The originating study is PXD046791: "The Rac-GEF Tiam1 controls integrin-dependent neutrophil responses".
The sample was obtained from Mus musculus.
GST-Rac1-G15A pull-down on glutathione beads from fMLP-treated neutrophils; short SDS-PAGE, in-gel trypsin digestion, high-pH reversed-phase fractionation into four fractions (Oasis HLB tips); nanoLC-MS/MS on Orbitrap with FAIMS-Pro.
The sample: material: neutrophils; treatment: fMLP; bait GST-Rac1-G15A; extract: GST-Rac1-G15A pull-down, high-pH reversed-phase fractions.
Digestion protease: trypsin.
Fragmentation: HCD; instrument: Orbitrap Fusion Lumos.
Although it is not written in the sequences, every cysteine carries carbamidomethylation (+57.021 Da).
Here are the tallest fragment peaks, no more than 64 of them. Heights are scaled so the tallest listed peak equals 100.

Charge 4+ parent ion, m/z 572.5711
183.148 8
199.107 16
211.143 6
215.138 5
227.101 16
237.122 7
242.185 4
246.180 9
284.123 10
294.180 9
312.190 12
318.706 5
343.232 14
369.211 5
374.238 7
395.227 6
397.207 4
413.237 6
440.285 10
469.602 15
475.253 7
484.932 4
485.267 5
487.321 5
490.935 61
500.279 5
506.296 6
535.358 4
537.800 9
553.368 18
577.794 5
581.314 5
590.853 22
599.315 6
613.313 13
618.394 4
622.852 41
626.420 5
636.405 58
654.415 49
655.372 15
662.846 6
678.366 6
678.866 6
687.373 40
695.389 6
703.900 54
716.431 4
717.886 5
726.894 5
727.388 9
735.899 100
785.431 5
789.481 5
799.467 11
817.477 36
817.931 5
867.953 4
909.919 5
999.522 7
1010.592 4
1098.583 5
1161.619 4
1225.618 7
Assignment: KLTPITYPQGLAM(+15.99)AK(+42.01)EIGAVK
Est. probability: 0.30
Other contenders: something unlisted, probability 0.70
Peak identities: int(PI-CO) 183.148, int(TP) 199.107, int(PI) 211.143, int(LT) 215.138, b2 242.185, y2 246.180, int(LTP-H2O) 294.180, int(LTP) 312.190, b6-H2O++ 318.706, b3 343.232, y4 374.238, int(K(+42.01)EI-H2O) 395.227, int(K(+42.01)EI) 413.237, b4 440.285, int(PITY) 475.253, y5 487.321, y14+++ 490.935, b5-H2O 535.358, b5 553.368, a6 626.420, b6-H2O 636.405, b6 654.415, y13-CH4SO++ 655.372, y13-H2O++ 678.366, y13-NH3++ 678.866, y13++ 687.373, y14-CH4SO++ 703.900, y14-H2O++ 726.894, y14-NH3++ 727.388, y14++ 735.899, a7 789.481, b7-H2O 799.467, b7 817.477, y16++ 867.953